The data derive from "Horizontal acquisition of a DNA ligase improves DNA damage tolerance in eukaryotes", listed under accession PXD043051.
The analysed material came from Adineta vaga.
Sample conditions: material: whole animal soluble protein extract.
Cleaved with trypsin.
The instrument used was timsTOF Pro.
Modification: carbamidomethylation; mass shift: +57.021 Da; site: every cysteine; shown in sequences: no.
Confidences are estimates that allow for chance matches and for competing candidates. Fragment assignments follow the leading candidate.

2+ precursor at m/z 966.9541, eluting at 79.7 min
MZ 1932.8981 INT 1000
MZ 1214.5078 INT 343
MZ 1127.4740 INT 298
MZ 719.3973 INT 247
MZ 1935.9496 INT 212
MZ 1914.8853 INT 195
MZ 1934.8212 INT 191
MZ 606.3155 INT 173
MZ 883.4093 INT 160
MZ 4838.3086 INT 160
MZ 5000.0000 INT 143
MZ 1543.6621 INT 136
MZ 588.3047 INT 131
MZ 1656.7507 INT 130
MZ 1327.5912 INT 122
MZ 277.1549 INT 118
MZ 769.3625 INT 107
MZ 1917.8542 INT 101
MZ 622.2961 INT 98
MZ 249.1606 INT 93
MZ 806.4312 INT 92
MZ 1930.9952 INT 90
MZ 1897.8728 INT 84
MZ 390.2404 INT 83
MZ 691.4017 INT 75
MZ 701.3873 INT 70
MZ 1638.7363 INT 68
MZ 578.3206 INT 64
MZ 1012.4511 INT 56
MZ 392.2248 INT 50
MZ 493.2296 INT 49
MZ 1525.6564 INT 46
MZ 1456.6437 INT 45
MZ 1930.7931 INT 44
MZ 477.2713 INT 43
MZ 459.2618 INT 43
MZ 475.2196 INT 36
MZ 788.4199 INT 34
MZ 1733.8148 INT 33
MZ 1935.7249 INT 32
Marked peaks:
622.2961 → y5
769.3625 → y6
883.4093 → y7
1012.4511 → y8
1127.4740 → y9
1214.5078 → y10
1327.5912 → y11
1456.6437 → y12
1543.6621 → y13
1656.7507 → y14
277.1549 → b2
390.2404 → b3
477.2713 → b4
606.3155 → b5
719.3973 → b6
806.4312 → b7
1525.6564 → y13-H2O
1638.7363 → y14-H2O
459.2618 → b4-H2O
588.3047 → b5-H2O
701.3873 → b6-H2O
788.4199 → b7-H2O
249.1606 → a2
578.3206 → a5
691.4017 → a6
1932.8981 → prec
Hits:
- YLLSELSDENFNDFAR [99%]
PTMs: none
Formula: C86H125N21O30
Monoisotopic mass: 1931.8901 Da
Precursor error: +1.8 ppm
Intensity explained: 73%
Bonds covered: 10 of 15
Precursor neutral mass: 1931.894 Da
Order not shown by the fragments: Y1-L2, N12-R16